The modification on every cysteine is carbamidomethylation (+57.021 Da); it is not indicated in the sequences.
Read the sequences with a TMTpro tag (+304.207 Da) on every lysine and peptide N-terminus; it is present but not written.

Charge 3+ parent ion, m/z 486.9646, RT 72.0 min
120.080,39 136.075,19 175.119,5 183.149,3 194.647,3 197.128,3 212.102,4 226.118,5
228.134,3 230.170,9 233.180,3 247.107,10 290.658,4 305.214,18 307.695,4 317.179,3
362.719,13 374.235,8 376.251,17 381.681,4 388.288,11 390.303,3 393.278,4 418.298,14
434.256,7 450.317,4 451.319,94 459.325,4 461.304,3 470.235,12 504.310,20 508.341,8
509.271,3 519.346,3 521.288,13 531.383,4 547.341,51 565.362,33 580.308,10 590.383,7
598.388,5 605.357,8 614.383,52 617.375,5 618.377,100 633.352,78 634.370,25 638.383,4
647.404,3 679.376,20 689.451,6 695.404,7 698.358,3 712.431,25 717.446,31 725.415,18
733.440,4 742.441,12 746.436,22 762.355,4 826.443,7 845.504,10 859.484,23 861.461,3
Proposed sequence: LEAVQYK
Posterior probability: 99%
Not ruled out: n/a
Mods: only the fixed ones
Formula: C55[13C]14H113N11[15N]4O18
Precursor mass error: -1.3 ppm
From protein: Cystatin-A (CSTA, P01040)
Location: 38-44
Protein's organism: Homo sapiens
Order taken from the database: none
Matched peaks: 136.08 = Imm-Y; 228.13 = int VQ; 305.21 = whole tag; 307.70 = y2++; 390.30 = a1; 418.30 = b1; 451.32 = y1; 519.35 = a2; 547.34 = b2; 590.38 = a3; 614.38 = y2; 618.38 = b3; 689.45 = a4; 717.45 = b4; 725.42 = y3-NH3; 742.44 = y3; 845.50 = b5

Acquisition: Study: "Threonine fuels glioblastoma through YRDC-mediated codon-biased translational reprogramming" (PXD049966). Organism of origin: Homo sapiens. Experimental condition: strain: GSC456; material: glioblastoma stem cells; health: glioblastoma; fraction: 04. Protein digestion was performed with trypsin. Recorded with HCD fragmentation (instrument: Orbitrap Fusion Lumos).